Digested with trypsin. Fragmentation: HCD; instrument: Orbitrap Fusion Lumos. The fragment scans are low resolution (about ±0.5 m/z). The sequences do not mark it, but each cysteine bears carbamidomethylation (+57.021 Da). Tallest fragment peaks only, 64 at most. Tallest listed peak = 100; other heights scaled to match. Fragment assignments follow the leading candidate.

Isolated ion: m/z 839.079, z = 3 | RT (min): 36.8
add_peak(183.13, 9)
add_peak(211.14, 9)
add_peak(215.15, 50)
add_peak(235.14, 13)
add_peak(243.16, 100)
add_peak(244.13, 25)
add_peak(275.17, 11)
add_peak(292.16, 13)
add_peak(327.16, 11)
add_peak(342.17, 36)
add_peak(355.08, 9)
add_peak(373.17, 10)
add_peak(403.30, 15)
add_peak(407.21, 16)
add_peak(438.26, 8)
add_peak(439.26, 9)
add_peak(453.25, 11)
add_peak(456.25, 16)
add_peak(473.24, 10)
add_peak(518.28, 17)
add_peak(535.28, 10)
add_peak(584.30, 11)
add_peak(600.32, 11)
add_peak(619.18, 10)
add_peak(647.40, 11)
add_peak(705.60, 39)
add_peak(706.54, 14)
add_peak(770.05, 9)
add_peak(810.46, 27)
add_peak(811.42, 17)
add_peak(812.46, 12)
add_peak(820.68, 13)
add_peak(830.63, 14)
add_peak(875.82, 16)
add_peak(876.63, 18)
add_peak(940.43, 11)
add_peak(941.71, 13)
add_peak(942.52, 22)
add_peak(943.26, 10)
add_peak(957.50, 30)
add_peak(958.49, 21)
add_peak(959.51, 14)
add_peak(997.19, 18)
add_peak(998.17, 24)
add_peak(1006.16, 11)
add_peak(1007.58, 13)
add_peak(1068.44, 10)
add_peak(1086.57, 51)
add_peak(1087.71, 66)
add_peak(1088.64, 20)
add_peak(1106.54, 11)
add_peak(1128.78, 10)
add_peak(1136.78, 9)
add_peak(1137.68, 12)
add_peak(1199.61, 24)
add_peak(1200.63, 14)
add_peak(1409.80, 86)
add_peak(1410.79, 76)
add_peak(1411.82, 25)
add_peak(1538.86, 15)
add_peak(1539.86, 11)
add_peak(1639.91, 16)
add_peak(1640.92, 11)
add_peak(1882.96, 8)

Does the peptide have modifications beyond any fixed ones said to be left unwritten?
Negative.

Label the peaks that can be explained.
275.17 y2 +QK; 403.30 y3 +K; 518.28 y4 +D; 647.40 y5 +E; 810.46 y6 +Y; 957.50 y7 +F; 1086.57 y8 +E; 1199.61 y9 +I; 600.32 y9++; 1409.80 y11 +PL; 705.60 y11++; 1538.86 y12 +E; 770.05 y12++; 1639.91 y13 +T; 820.68 y13++; 1882.96 y15 +DQ; 1006.16 y16++ +Q; 1087.71 y17++ +Y; 243.16 b2 +IE; 342.17 b3 +V; 1106.54 b9; 940.43 y7-NH3; 997.19 y16-H2O++; 215.15 a2; 811.42 y6 13C; 958.49 y7 13C; 1200.63 y9 13C; 1410.79 y11 13C; 1539.86 y12 13C; 1640.92 y13 13C

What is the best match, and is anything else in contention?
IEVYQDQTEPLIEFYEDKQK, almost certain